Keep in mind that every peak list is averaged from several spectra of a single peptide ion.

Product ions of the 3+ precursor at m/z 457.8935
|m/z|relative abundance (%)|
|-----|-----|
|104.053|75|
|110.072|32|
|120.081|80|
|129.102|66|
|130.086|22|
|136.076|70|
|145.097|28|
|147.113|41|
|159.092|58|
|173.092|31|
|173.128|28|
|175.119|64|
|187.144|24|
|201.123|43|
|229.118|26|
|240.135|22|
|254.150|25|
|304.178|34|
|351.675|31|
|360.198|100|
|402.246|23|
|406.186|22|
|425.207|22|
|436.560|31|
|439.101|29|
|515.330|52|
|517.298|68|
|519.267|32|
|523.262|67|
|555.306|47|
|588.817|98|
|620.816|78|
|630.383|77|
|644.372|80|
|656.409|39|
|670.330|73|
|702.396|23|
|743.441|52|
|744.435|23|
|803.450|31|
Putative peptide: MGRPLM(+15.99)FYGQR
Confidence in the match: 99%
Elemental formula: C60H94N18O15S2
Theoretical neutral mass: 1370.6587 Da
Bonds covered: 6 of 10
Organism: Escherichia coli
Residues whose order the peaks leave open: G2-L5, G9-Q10
Annotation: imm M at 104.053, imm F at 120.081, imm Y at 136.076, y1 at 175.119, b6(2+) at 351.675, y3 at 360.198, b7(2+) at 425.207, precursor-CH4SO(3+) at 436.560, y4 at 523.262, b5 at 555.306, y10-CH4SO(2+) at 588.817, y10(2+) at 620.816, y5 at 670.330

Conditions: Species sampled: Escherichia coli. Method used for fragmentation: HCD.